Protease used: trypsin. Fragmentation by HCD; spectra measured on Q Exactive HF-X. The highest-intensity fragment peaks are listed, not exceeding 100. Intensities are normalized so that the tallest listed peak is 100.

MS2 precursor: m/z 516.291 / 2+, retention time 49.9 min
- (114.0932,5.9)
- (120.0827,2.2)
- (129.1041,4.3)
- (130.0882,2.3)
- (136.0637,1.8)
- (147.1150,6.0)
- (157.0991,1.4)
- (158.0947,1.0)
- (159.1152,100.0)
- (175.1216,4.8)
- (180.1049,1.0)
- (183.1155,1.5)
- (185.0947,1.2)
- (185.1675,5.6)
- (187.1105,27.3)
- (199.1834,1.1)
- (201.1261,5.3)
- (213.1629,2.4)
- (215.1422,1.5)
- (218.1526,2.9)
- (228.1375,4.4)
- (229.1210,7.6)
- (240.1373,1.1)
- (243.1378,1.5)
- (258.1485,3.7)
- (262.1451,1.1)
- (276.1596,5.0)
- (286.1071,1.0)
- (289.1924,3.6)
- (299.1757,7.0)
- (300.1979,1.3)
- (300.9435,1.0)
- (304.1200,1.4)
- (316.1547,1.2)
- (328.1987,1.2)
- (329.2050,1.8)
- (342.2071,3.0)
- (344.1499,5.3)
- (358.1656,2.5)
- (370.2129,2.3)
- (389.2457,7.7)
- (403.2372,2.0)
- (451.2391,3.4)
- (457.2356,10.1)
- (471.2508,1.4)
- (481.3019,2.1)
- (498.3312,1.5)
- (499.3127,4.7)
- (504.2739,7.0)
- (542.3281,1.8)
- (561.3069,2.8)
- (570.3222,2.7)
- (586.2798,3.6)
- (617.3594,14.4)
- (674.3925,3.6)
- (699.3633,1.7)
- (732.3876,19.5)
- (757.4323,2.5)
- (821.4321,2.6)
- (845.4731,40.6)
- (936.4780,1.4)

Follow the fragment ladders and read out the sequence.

The uncharged mass of the precursor at m/z 516.291 (2+) is 1030.567 Da.

y ions: C-terminus first, starting mass water plus a proton (19.018):
y1 147.1150: +128.0972 = K
y2 276.1596: +129.0446 = E
y3 389.2457: +113.0861 = L/I
y4 504.2739: +115.0282 = D
y5 617.3594: +113.0855 = L/I
y6 732.3876: +115.0282 = D
y7 845.4731: +113.0855 = L/I
Subtracting the last y ion from MH+: 186.10 = a gap that may be S + V (this step gives no order)

The b series goes from the N-terminus, and its starting value is a proton (1.007):
b2 187.1105: +186.1032 = a gap that may be S + V (this step gives no order)
b3 300.1979: +113.0874 = L/I

Combined: [186.1032 Da]LDLDLEK. These steps give only the mass of each gap. Leu and Ile weigh the same, so both are written L.

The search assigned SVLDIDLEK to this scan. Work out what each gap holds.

186.1032 Da is SV, whose residues add up to 186.100.
Peptide mass: 1030.555 Da (calculated).

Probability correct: 0.99
Fragment annotation: 159.1152 a2+; 845.4731 y7+; 187.1105 b2+; 732.3876 y6+; 617.3594 y5+; 457.2356 int(LDID); 389.2457 y3+; 229.1210 int(LD); 504.2739 y4+; 147.1150 y1+; 185.1675 int(VL-CO); 201.1261 int(LD-CO); 344.1499 int(DID); 276.1596 y2+; 129.1041 y1-H2O+; 258.1485 y2-H2O+; 342.2071 int(LDI); 358.1656 int(DLE); 213.1629 int(VL); 130.0882 y1-NH3+; 243.1378 int(LE); 215.1422 int(LE-CO); 471.2508 int(IDLE); 300.1979 b3+